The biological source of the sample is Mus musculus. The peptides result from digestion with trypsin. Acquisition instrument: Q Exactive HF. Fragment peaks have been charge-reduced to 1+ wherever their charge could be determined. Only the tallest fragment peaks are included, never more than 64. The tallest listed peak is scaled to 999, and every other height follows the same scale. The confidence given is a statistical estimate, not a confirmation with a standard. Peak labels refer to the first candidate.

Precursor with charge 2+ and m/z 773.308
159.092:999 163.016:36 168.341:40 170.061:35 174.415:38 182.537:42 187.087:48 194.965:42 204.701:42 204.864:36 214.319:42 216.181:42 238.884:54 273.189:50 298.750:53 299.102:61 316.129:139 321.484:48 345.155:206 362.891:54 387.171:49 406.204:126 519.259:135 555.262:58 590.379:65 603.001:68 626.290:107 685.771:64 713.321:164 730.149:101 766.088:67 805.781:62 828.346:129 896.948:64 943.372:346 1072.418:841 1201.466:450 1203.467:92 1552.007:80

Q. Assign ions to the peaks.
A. y4 (406.204) | y6 +GY (626.290) | y7 +S (713.321) | y8 +D (828.346) | y9 +D (943.372) | y10 +E (1072.418) | y11 +E (1201.466) | b3 +SAW (345.155) | int. WE (316.129) | imm W (159.092)

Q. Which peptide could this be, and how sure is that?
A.
* SAWEEDDSGYGSSR [almost certain]